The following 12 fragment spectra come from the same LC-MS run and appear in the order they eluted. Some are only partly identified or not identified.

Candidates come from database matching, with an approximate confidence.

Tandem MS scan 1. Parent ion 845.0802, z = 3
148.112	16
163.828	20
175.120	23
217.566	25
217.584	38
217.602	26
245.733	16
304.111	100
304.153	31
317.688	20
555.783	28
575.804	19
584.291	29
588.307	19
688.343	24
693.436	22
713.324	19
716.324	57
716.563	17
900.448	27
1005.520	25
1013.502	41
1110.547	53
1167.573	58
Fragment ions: 175.120 -> y1 +R; 900.448 -> y9; 1013.502 -> y10 +P(ox); 1110.547 -> y11 +P; 555.783 -> y11 2+; 1167.573 -> y12 +G; 584.291 -> y12 2+; 716.324 -> b8
Assignment: GDTGAKGEPGPTGIQGPP(ox)GPAGEEGKR
Confidence: doubtful, 35%
Not ruled out: other [leaning, 65%]

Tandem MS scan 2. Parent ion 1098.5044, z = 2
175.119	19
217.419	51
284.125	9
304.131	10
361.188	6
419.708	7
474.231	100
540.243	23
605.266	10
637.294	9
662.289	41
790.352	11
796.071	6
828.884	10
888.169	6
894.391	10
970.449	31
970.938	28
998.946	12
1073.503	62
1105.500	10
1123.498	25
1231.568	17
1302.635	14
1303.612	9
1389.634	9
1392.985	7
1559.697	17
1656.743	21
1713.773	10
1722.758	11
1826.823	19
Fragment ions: 175.119 -> y1 +R; 361.188 -> y3 +GE; 474.231 -> y4 +P(ox); 605.266 -> y5 +M; 662.289 -> y6 +G; 790.352 -> y7 +Q; 1073.503 -> y10 +P(ox)GL; 1231.568 -> y12 +GT; 1302.635 -> y13 +A; 1389.634 -> y14 +S; 1559.697 -> y16 +P(ox)G; 1656.743 -> y17 +P; 828.884 -> y17 2+; 1713.773 -> y18 +G; 1826.823 -> y19 +P(ox); 970.449 -> y20 2+ +P(ox); 998.946 -> y21 2+ +G; 540.243 -> b7; 637.294 -> b8 +P; 894.391 -> b11 +P(ox)GS; 1123.498 -> b14 +AGT; 1722.758 -> b20; 1105.500 -> b14-H2O; 284.125 -> int. GP(ox)P(ox)
Assignment: GAAGP(ox)P(ox)GPP(ox)GSAGTP(ox)GLQGMP(ox)GER
Confidence: leaning, 75%
Not ruled out: other [doubtful, 25%]

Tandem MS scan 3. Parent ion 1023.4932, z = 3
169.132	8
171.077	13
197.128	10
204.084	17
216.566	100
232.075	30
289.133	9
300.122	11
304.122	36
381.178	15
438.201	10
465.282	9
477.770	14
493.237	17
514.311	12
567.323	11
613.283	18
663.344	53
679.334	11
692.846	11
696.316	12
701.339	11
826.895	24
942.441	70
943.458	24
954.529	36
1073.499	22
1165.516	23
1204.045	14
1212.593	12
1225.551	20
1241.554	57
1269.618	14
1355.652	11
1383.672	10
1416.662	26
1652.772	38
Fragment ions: 514.311 -> y4; 954.529 -> y8; 477.770 -> y8 2+; 1383.672 -> y12; 1652.772 -> y15 +PGN(deam); 826.895 -> y15 2+; 232.075 -> b2 +AC(cam); 1073.499 -> b10; 1269.618 -> b12 +PV; 1416.662 -> b13 +F; 613.283 -> int. PDLSAE
Assignment: AC(cam)KPDLSAETPVFPGN(deam)GDEQPLTENPRK
Confidence: fairly confident, 85%
Not ruled out: other [doubtful, 15%]
Order not fixed by the main ion series: A1-C2, K3-T10, P11-V12, P14-N16, G17-Q20, P21-E24, N25-K28

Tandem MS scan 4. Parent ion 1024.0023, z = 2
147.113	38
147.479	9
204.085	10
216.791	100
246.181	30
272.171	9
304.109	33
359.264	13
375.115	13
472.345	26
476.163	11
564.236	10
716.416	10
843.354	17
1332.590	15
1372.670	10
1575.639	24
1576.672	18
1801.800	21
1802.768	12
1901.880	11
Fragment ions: 147.113 -> y1 +K; 246.181 -> y2 +V; 359.264 -> y3 +L; 472.345 -> y4 +L; 716.416 -> y6 +ED; 375.115 -> b3 +(cam)-SDD; 476.163 -> b4 +T; 843.354 -> b7 +PNR; 1575.639 -> b13; 1801.800 -> b15 +LL
Assignment: (cam)-SDDTPNRPYLDEDLLVK
Confidence: leaning, 70%
Not ruled out: other [doubtful, 30%]

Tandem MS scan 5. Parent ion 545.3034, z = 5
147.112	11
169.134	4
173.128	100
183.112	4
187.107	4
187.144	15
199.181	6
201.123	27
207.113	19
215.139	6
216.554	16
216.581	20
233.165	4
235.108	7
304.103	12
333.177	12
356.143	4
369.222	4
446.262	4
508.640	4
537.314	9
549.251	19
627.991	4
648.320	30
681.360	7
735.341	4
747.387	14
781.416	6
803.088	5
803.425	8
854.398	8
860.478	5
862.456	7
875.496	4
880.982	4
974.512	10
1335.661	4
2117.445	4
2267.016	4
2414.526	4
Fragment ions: 147.112 -> y1 +K; 333.177 -> y3 +GE; 549.251 -> y5 +SE; 648.320 -> y6 +V; 747.387 -> y7 +V; 860.478 -> y8 +L; 974.512 -> y9 +N; 803.088 -> y22 3+; 201.123 -> b2 +IS; 537.314 -> b15 3+; 183.112 -> b2-H2O; 173.128 -> a2; 187.107 -> int. VS; 187.144 -> int. TI-CO; 215.139 -> int. TI; 803.425 -> y22 3+ isotope
Assignment: ISISDVDNKKPVVTIHNLVVSEGEK via the M+2 peak
Confidence: fairly confident, 90%
Protein match: FRAS1-related extracellular matrix protein 2 (FREM2, F1MFH3)
Order not fixed by the main ion series: I1-S2, S4-I15, S21-E22, G23-E24

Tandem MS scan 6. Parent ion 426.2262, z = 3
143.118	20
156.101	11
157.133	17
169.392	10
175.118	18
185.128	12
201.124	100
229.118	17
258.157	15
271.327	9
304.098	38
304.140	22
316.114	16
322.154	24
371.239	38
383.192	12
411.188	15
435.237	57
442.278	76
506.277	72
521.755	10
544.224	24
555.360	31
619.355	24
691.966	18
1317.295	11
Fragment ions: 175.118 -> y1 +R; 322.154 -> y2 +M(ox); 435.237 -> y3 +L; 506.277 -> y4 +A; 619.355 -> y5 +L; 229.118 -> b2 +DL; 544.224 -> b5 +EEG; 258.157 -> y2-CH4SO; 371.239 -> y3-CH4SO; 442.278 -> y4-CH4SO; 555.360 -> y5-CH4SO; 201.124 -> a2; 157.133 -> int. LA-CO; 185.128 -> int. LA; 316.114 -> int. EEG
Assignment: DLEEGILALM(ox)R via the M+1 peak
Confidence: confident, 99%
Order not fixed by the main ion series: D1-L2, E3-G5

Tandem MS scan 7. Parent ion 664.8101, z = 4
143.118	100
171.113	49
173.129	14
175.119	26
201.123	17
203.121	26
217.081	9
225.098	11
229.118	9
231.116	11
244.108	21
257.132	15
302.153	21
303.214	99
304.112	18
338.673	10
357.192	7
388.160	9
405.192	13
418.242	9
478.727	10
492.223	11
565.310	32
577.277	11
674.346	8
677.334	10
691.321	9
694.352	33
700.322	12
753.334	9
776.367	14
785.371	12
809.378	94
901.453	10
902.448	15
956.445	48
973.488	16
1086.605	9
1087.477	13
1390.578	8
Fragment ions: 175.119 -> y1 +R; 303.214 -> y2 +K; 418.242 -> y3 +D; 565.310 -> y4 +F; 694.352 -> y5 +E; 809.378 -> y6 +N(deam); 405.192 -> y6 2+; 956.445 -> y7 +F; 478.727 -> y7 2+; 1087.477 -> y8 +M; 171.113 -> b2 +AV; 302.153 -> b3 +M; 901.453 -> b8; 577.277 -> b10 2+ +HD; 677.334 -> b12 2+ +LS; 785.371 -> b14 2+ +SE; 338.673 -> y5-H2O 2+; 776.367 -> b14-H2O 2+; 143.118 -> a2; 173.129 -> int. LS-CO; 201.123 -> int. LS; 203.121 -> int. VM-CO; 217.081 -> int. SE; 225.098 -> int. SH; 229.118 -> int. DL; 231.116 -> int. VM; 304.112 -> int. SSE; 388.160 -> int. SHY
Assignment: AVMVSHYIHDLSSEMFN(deam)EFDKR
Confidence: confident, 99%
Order not fixed by the main ion series: A1-V2, V4-I8, H9-D10, L11-S12, S13-E14

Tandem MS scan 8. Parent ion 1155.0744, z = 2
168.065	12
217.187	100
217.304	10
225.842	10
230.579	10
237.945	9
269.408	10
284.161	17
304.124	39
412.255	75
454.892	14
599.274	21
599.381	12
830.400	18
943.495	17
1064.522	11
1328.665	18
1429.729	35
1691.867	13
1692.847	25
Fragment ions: 412.255 -> y4; 830.400 -> y8; 943.495 -> y9 +I; 1328.665 -> y13; 1429.729 -> y14 +T; 1691.867 -> y16 +YV; 599.274 -> b6-H2O
Assignment: SDIDSVYVTTNGIIAMSEPPAK via the M+1 peak
Confidence: fairly confident, 90%
Protein match: Nidogen-1 (NID1, A6QNS6)
Order not fixed by the main ion series: S1-V6, Y7-V8, T10-I13, A15-E18, P19-K22

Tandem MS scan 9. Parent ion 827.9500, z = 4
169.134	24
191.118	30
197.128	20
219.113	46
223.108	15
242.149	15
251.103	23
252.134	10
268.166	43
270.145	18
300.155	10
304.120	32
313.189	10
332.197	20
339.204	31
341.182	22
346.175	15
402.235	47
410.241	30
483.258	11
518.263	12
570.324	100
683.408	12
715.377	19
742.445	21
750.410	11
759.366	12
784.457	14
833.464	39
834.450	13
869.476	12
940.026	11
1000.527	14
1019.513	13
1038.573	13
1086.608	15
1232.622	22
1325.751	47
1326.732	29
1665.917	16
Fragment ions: 742.445 -> y7; 1086.608 -> y11; 410.241 -> y13 3+ +AA; 1325.751 -> y14 +P; 1665.917 -> y18; 833.464 -> y18 2+; 940.026 -> y21 2+ +AAA; 219.113 -> b2 +AF; 332.197 -> b3 +L; 518.263 -> b5 +AD; 1019.513 -> b10; 1232.622 -> b13 +AAA; 570.324 -> y12-H2O 2+; 191.118 -> a2; 169.134 -> int. PV-CO; 197.128 -> int. PV; 242.149 -> int. VAA; 252.134 -> int. APT-H2O; 268.166 -> int. APV; 270.145 -> int. APT; 300.155 -> int. LAD; 313.189 -> int. VAAA; 339.204 -> int. AAPV; 341.182 -> int. AAPT
Assignment: AFLADPSAFVAAAPVAAAPTAAPAATTAAPAKVEAK via the M+2 peak
Confidence: fairly confident, 90%
Protein match: 60S acidic ribosomal protein P0 (RPLP0, F1MDN4)
Order not fixed by the main ion series: A1-F2, A4-D5, P6-V10, P14-V15, P19-A22, T26-A29, P30-K36

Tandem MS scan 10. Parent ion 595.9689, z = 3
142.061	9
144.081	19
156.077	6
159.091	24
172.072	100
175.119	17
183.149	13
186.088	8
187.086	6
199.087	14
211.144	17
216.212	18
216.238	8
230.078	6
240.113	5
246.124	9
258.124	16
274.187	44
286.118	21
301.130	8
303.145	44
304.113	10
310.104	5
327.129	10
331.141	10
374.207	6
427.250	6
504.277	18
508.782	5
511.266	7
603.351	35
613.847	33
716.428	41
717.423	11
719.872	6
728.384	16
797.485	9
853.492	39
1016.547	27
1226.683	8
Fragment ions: 175.119 -> y1 +R; 274.187 -> y2 +V; 504.277 -> y4 +TE; 603.351 -> y5 +V; 716.428 -> y6 +L; 853.492 -> y7 +H; 427.250 -> y7 2+; 1016.547 -> y8 +Y; 508.782 -> y8 2+; 1226.683 -> y10 +PL; 613.847 -> y10 2+; 728.384 -> y12 2+ +ND; 331.141 -> b2 +(cam)-SW; 719.872 -> y12-NH3 2+; 303.145 -> a2; 183.149 -> int. PL-CO; 211.144 -> int. PL; 230.078 -> int. ND; 301.130 -> int. WN; 327.129 -> int. NDP; 374.207 -> int. PLY; 511.266 -> int. PLYH; 159.091 -> imm W
Assignment: (cam)-SWNDPLYHLVTEVR
Confidence: leaning, 70%
Not ruled out: other [doubtful, 30%]

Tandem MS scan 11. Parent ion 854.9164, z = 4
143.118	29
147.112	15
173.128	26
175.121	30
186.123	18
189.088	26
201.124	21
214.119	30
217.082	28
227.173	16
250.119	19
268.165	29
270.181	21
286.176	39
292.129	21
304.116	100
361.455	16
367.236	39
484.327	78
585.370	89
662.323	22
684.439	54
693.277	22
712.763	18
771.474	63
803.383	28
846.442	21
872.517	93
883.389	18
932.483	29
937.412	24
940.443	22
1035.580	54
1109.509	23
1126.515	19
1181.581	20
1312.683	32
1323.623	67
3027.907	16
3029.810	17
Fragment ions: 175.121 -> y1 +R; 484.327 -> y4 +PVL; 585.370 -> y5 +T; 684.439 -> y6 +V; 771.474 -> y7 +S; 872.517 -> y8 +T; 1035.580 -> y9 +Y; 1312.683 -> y11 +NY; 186.123 -> b2 +GK; 937.412 -> b17 2+; 1109.509 -> b20 2+ +MVN; 173.128 -> int. VT-CO; 189.088 -> int. TS; 201.124 -> int. VT; 214.119 -> int. VN; 217.082 -> int. N(deam)T
Assignment: GKNQAFIEMHTEEAAN(deam)TMVNYYTSVTPVLR via the M+1 peak
Confidence: doubtful, 35%
Not ruled out: GKN(deam)QAFIEMHTEEAANTMVNYYTSVTPVLR via the M+1 peak [doubtful, 35%]; GKNQ(deam)AFIEMHTEEAANTMVNYYTSVTPVLR via the M+1 peak [doubtful, 10%]; GKNQAFIEMHTEEAANTMVNYYTSVTPVLR via the M+2 peak [doubtful, 5%]
Protein match: Polypyrimidine tract-binding protein 1 (PTBP1, Q8WN55)

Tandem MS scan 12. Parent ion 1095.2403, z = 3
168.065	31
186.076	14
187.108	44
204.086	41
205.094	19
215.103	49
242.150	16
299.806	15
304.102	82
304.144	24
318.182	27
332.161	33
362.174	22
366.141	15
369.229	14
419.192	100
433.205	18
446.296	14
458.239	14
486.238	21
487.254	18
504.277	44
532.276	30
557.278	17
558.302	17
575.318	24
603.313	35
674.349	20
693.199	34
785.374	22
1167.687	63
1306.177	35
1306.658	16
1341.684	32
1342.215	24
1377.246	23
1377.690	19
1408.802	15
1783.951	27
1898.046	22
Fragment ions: 446.296 -> y4; 1167.687 -> y11; 1783.951 -> y17; 215.103 -> b2 +DV; 362.174 -> b3 +F; 419.192 -> b4 +G; 532.276 -> b5 +L; 603.313 -> b6 +A; 674.349 -> b7 +A; 187.108 -> a2; 575.318 -> a6; 242.150 -> int. GLA; 318.182 -> int. FGL
Assignment: DVFGLAAGSDQLNVISC(cam)QGLAPQGRP(ox)GISLVK
Confidence: doubtful, 35%
Not ruled out: other [leaning, 65%]

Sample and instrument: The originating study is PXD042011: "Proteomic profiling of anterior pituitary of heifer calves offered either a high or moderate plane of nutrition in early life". Organism of origin: Bos taurus. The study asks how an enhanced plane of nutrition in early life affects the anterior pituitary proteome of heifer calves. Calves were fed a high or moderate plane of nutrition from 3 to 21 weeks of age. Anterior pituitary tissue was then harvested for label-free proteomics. Sample details: material: anterior pituitary; time: 21 weeks of age. Digestion was done with trypsin. Setup: Q Exactive HF, HCD.